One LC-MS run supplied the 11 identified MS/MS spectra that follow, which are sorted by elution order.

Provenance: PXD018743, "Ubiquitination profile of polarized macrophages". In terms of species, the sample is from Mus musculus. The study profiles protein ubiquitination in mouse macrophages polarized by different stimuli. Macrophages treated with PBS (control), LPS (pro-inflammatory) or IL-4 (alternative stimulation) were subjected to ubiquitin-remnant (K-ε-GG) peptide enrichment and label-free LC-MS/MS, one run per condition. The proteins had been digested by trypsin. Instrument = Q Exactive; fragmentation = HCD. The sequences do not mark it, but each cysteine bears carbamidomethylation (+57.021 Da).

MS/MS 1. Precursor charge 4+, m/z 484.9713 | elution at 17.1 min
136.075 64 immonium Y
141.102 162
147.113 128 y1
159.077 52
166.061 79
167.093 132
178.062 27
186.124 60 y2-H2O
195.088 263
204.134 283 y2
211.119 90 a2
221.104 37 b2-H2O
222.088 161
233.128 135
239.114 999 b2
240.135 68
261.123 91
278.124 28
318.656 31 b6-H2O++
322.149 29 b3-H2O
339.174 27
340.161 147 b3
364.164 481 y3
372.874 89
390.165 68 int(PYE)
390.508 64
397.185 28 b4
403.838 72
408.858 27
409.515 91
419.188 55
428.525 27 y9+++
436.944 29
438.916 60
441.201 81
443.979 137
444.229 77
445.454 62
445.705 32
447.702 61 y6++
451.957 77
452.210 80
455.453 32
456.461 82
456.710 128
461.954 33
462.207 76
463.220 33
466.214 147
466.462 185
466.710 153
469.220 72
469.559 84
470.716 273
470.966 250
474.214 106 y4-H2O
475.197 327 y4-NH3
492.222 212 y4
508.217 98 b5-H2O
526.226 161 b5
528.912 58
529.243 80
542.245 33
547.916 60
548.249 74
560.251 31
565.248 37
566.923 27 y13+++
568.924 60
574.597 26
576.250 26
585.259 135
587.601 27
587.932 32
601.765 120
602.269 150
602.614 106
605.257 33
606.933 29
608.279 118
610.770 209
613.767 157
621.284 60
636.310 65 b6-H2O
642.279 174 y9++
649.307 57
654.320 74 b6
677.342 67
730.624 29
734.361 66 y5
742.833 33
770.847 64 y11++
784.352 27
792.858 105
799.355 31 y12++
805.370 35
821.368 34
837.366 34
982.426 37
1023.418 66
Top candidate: THTGEKPYECK(+114.04)QCGK 99%
Backbone bonds with an ion: 11 of 14 | Measured neutral mass: 1935.856 Da | Residues the ladder does not order: T1-H2, P7-E9

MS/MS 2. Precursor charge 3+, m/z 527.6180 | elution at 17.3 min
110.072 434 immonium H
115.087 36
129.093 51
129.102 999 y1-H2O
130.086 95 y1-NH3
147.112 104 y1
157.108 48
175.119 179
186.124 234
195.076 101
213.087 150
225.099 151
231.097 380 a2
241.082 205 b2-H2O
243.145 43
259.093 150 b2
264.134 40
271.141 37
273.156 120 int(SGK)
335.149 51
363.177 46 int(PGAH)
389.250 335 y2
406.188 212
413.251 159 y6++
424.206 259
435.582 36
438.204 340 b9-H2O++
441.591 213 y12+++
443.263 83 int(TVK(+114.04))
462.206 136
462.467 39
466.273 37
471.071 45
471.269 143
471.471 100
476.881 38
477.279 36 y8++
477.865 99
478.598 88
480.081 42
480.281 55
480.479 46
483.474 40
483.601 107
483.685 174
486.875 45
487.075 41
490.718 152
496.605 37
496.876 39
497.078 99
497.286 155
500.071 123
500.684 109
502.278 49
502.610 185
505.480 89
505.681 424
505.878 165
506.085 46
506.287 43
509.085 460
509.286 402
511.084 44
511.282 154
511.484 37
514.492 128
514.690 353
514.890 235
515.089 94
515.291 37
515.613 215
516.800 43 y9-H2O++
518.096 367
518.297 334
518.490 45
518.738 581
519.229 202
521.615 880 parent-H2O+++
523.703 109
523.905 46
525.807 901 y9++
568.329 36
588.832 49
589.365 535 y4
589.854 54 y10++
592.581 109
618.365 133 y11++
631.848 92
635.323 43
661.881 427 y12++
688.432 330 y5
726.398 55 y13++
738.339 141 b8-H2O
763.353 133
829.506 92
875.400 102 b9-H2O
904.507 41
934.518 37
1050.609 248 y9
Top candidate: EESGKPGAHVTVK(+114.04)K 99%
Backbone bonds with an ion: 11 of 13 | Protein: Heterogeneous nuclear ribonucleoproteins A2/B1 (Hnrnpa2b1, O88569) | Measured neutral mass: 1579.832 Da | Residues the ladder does not order: G7-A8, T11-V12

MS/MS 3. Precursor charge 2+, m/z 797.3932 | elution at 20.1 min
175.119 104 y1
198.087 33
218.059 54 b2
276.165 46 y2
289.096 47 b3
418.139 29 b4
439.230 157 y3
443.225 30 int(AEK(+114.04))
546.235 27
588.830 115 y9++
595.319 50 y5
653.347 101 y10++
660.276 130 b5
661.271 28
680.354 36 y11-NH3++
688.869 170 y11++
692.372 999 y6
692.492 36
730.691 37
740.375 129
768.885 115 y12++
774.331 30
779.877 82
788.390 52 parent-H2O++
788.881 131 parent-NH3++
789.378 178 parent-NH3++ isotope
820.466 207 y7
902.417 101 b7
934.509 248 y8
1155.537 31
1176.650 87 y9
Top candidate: GCAEK(+114.04)NKPGVYTR 85% or GCAEKNK(+114.04)PGVYTR 15%
Positional isomers that this scan does not fully resolve.
Backbone bonds with an ion: 11 of 12 | Protein: Urokinase-type plasminogen activator (Plau, P06869) | Measured neutral mass: 1592.772 Da | Residues the ladder does not order: G9-V10

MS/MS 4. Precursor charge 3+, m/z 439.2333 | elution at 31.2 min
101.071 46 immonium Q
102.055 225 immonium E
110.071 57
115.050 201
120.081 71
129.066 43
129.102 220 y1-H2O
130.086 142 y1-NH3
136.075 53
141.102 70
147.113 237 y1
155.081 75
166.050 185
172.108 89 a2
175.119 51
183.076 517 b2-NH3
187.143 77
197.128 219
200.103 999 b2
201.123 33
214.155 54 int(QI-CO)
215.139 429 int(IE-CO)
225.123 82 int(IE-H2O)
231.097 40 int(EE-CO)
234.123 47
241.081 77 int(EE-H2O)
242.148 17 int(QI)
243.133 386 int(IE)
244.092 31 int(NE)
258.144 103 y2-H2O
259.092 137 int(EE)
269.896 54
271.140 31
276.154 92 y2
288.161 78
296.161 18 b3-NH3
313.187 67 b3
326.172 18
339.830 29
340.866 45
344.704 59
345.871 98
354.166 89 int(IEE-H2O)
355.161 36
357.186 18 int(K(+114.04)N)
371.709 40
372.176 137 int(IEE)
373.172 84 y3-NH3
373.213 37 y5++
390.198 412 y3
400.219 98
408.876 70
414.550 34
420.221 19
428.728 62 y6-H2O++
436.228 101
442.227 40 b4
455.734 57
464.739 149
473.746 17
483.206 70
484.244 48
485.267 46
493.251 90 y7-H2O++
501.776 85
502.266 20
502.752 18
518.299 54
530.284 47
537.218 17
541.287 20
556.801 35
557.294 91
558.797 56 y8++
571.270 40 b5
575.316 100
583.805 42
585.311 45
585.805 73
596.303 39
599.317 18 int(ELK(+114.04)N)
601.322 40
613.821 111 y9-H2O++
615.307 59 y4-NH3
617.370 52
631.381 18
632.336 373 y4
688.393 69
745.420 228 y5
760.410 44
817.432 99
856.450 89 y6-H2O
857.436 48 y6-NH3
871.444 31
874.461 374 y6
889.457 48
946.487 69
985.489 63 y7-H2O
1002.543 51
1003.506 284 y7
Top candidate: AQIEELK(+114.04)NEK 99%
Backbone bonds with an ion: 8 of 9 | Protein: Cyclic AMP-dependent transcription factor ATF-3 (Atf3, Q60765) | Measured neutral mass: 1314.678 Da | Residues the ladder does not order: A1-Q2

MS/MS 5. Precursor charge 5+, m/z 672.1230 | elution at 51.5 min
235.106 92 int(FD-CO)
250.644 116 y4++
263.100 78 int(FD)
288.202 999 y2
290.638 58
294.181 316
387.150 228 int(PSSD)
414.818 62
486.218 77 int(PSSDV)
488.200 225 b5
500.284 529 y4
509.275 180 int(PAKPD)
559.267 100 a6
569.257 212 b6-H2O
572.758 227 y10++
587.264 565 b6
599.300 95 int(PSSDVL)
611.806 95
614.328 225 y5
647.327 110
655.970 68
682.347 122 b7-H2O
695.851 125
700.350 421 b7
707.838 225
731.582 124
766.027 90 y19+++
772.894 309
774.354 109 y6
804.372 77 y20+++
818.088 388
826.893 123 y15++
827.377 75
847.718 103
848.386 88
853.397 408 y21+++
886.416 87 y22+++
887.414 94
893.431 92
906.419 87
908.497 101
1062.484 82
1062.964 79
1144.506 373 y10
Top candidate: TPSSDVLVFDYTK(+114.04)HPAKPDPSGECNPDLR 85% or TPSSDVLVFDYTKHPAK(+114.04)PDPSGECNPDLR 5%
Positional isomers that this scan does not fully resolve.
Backbone bonds with an ion: 12 of 28 | Protein: Histone-binding protein RBBP7 (Rbbp7, Q60973) | Measured neutral mass: 3355.579 Da | Residues the ladder does not order: T1-D5, Y11-H14, P15-D19, P20-E23, P26-D27, L28-R29

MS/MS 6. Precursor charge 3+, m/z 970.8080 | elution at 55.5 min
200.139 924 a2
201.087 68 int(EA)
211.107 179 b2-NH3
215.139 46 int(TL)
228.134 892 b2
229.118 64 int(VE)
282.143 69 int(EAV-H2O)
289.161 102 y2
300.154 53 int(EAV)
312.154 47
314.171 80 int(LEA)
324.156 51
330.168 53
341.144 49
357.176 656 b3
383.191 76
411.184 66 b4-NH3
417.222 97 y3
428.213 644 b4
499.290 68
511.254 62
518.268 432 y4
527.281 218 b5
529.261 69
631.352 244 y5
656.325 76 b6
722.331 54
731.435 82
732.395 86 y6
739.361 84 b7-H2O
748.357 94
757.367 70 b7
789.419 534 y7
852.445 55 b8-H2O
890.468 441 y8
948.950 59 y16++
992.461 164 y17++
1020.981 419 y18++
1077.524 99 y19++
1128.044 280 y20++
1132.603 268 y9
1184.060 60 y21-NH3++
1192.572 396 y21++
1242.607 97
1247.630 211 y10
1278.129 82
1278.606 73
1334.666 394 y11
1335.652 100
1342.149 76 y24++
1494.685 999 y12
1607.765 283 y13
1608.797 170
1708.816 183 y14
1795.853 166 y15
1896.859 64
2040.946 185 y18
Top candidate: NLEAVETLGSTSTICSDK(+114.04)TGTLTQNR 99%
Backbone bonds with an ion: 23 of 25 | Measured neutral mass: 2909.402 Da | Residues the ladder does not order: N1-L2, N25-R26

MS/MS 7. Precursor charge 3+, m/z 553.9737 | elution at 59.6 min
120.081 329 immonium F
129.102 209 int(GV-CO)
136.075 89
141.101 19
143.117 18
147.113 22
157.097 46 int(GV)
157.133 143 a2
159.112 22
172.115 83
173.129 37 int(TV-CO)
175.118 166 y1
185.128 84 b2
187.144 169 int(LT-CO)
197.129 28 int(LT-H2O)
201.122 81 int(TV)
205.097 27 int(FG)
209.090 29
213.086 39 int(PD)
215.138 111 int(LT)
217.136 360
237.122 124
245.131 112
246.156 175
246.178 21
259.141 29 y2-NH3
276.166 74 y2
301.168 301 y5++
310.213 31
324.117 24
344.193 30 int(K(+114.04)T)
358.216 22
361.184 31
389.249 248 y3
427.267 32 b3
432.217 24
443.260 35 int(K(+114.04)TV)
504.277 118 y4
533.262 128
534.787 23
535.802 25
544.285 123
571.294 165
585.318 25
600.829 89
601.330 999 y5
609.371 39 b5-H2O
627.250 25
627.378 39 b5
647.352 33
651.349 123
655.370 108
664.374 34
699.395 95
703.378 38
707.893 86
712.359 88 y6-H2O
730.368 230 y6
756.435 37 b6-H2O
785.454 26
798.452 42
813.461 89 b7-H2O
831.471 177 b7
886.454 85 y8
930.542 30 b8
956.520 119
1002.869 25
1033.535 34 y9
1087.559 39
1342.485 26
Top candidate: ALK(+114.04)TVFGVEPDLTR 99%
Backbone bonds with an ion: 11 of 13 | Protein: Cytosolic non-specific dipeptidase (Cndp2, Q9D1A2) | Measured neutral mass: 1658.899 Da | Residues the ladder does not order: A1-L2, T4-V5
Likely also present: MLITIMGTVKPNANR [z=3] - 245.131 is b2, 358.216 is b3, 571.294 is y5, 798.452 is y7, 956.520 is y9, 1087.559 is y10

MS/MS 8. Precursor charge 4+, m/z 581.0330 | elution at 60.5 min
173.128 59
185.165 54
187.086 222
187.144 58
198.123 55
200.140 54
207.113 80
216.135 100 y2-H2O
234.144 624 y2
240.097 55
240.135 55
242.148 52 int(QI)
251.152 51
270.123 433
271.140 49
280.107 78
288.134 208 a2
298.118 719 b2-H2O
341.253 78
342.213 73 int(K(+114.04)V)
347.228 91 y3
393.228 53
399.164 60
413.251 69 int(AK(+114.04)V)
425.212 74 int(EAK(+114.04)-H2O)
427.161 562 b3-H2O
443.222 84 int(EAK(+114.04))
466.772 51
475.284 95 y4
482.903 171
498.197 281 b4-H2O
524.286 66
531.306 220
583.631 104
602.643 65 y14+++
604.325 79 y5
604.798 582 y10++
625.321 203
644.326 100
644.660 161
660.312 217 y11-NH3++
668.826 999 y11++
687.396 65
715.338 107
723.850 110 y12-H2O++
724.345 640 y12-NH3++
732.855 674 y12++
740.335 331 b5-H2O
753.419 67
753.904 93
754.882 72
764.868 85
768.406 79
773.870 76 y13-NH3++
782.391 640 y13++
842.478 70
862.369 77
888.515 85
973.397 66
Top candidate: EWEAK(+114.04)VQQGERDFEQISK 99%
Backbone bonds with an ion: 9 of 17 | Protein: Sorting nexin-2 (Snx2, Q9CWK8) | Measured neutral mass: 2320.103 Da | Residues the ladder does not order: E1-A4, G9-F13, S17-K18

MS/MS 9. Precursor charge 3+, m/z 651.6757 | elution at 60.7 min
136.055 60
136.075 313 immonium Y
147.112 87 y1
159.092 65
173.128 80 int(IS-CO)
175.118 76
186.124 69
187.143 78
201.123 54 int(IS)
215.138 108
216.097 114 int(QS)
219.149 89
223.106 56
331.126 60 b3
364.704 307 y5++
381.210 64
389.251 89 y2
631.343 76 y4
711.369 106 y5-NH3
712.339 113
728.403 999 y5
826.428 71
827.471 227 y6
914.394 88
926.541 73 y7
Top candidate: SDQSYVISFVVPNQK(+114.04)K 90%
Backbone bonds with an ion: 7 of 15 | Protein: Long-chain-fatty-acid--CoA ligase 4 (Acsl4, Q9QUJ7) | Measured neutral mass: 1952.005 Da | Residues the ladder does not order: S1-Q3, S4-F9, N13-Q14

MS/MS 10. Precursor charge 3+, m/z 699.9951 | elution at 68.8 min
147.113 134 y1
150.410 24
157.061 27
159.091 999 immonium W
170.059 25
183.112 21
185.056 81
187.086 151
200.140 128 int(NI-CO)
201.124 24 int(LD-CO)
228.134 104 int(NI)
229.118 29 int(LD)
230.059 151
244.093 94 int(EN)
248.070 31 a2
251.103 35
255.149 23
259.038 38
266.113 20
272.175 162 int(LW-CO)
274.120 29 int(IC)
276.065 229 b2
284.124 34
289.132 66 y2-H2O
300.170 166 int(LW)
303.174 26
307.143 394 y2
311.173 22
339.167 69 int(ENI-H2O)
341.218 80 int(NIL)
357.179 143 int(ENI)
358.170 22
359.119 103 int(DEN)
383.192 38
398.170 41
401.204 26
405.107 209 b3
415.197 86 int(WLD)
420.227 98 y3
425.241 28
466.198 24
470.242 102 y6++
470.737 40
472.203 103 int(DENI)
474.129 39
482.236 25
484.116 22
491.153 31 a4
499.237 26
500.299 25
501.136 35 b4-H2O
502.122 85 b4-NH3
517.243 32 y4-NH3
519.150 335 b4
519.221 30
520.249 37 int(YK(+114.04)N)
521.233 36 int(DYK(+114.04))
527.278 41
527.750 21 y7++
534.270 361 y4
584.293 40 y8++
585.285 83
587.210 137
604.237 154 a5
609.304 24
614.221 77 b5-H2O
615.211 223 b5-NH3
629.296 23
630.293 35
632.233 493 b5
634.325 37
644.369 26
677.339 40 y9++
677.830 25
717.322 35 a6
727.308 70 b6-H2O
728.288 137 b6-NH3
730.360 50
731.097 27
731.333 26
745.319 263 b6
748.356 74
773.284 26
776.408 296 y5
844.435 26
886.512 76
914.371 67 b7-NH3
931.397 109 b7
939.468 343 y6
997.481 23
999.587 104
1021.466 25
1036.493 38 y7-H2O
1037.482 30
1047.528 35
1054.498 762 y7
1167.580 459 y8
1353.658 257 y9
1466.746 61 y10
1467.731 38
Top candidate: CDENILWLDYK(+114.04)NICK 99%
Backbone bonds with an ion: 13 of 14 | Protein: Pyruvate kinase PKM (Pkm, P52480) | Measured neutral mass: 2096.963 Da | Residues the ladder does not order: C1-D2

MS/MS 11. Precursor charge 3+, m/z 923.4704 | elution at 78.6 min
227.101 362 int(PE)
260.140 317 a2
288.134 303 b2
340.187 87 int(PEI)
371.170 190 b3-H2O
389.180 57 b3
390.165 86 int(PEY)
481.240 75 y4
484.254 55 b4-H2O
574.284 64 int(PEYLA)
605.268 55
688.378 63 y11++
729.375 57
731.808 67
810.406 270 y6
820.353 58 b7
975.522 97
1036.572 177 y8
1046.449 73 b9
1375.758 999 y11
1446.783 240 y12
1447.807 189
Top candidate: TWTLCGTPEYLAPEIILSK(+114.04)GYNK 90%
Backbone bonds with an ion: 9 of 22 | Measured neutral mass: 2767.389 Da | Residues the ladder does not order: T1-W2, L4-T7, P8-E9, Y10-L11, P13-I15, S18-K19, G20-K23